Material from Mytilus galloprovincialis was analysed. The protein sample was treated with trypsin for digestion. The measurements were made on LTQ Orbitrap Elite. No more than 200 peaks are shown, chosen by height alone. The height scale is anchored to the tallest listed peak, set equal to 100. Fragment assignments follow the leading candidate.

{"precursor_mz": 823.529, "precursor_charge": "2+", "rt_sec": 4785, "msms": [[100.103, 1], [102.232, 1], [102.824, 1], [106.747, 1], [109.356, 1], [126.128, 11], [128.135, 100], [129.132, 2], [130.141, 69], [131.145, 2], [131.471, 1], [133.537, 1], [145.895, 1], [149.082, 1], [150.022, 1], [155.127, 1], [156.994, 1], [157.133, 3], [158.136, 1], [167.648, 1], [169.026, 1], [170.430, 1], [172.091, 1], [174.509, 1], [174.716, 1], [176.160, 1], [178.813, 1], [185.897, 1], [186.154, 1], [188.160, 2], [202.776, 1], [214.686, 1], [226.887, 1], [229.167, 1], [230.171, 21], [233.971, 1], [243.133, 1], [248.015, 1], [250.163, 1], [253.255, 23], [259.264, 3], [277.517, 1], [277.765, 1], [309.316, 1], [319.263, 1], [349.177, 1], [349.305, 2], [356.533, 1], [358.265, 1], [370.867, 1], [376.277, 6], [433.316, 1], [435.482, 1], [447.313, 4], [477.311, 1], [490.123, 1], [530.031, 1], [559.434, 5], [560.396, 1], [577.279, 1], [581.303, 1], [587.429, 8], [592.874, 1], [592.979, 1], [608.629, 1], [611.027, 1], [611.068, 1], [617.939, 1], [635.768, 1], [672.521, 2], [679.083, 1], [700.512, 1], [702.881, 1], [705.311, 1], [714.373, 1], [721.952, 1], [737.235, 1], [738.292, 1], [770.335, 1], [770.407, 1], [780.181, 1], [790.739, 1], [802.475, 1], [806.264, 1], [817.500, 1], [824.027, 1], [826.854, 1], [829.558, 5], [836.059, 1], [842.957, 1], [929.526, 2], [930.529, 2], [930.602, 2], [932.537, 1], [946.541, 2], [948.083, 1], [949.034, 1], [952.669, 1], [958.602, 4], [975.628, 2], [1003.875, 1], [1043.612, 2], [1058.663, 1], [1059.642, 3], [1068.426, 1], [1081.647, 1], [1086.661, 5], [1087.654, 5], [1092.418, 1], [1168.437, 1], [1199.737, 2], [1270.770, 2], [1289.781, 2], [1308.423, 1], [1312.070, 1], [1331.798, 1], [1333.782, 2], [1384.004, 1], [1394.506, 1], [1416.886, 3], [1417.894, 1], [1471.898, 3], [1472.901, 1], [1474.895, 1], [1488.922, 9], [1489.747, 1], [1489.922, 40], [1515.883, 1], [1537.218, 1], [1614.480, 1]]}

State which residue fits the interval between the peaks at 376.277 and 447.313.
With a residue mass of 71.037, alanine (A) matches the gap of 71.036.

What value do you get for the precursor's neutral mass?
Result 1645.043 Da; calc: (m/z − 1.00728) × 2.

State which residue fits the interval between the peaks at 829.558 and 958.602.
Subtraction gives 129.044, which matches the residue mass of glutamate (E) (129.043).

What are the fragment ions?
376.277 is y1 +K[TMT6plex]; 447.313 is y2 +A; 560.396 is y3 +I; 817.500 is y5 +EQ; 946.541 is y6 +E; 1059.642 is y7 +L; 587.429 is b1 +[TMT6plex]-K[TMT6plex]; 700.512 is b2 +L; 829.558 is b3 +E; 958.602 is b4 +E; 1086.661 is b5 +Q; 1199.737 is b6 +I; 1270.770 is b7 +A; 358.265 is y1-H2O; 929.526 is y6-NH3; 559.434 is a1; 672.521 is a2; 930.602 is a4; 1058.663 is a5; 230.171 is tag ion; 126.128 is reporter; 128.135 is reporter; 129.132 is reporter; 130.141 is reporter; 131.145 is reporter; 930.529 is y6-NH3 iso1

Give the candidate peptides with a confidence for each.
[TMT6plex]-K[TMT6plex]LEEQIAK[TMT6plex]
Confidence: 99%
Other contenders: none close